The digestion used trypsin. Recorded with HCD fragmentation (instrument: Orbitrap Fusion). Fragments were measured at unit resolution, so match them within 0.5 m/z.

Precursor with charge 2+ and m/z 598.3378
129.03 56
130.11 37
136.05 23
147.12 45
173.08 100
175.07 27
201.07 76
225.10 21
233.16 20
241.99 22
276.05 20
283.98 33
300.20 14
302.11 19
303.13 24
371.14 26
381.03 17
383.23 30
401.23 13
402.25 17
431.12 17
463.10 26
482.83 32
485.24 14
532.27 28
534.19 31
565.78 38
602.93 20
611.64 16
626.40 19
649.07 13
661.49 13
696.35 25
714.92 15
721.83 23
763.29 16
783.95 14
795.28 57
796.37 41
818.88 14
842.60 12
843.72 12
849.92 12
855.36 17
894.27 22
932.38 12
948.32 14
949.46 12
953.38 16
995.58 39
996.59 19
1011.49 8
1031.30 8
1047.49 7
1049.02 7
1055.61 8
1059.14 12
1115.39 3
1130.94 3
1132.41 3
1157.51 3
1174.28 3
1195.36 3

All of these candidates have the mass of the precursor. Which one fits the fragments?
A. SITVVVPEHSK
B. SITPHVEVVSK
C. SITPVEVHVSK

Option A. Ion types: b and y; matched: 9 for A, 5 for B and 5 for C.

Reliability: 99%
Fragment annotation: 147.12 y1 | 371.14 y3 | 795.28 y7 | 995.58 y9 | 201.07 b2 | 302.11 b3 | 401.23 b4 | 129.03 y1-18 | 383.23 b4-18 | 173.08 a2 | 696.35 y6 or b7 | 996.59 y9 isotope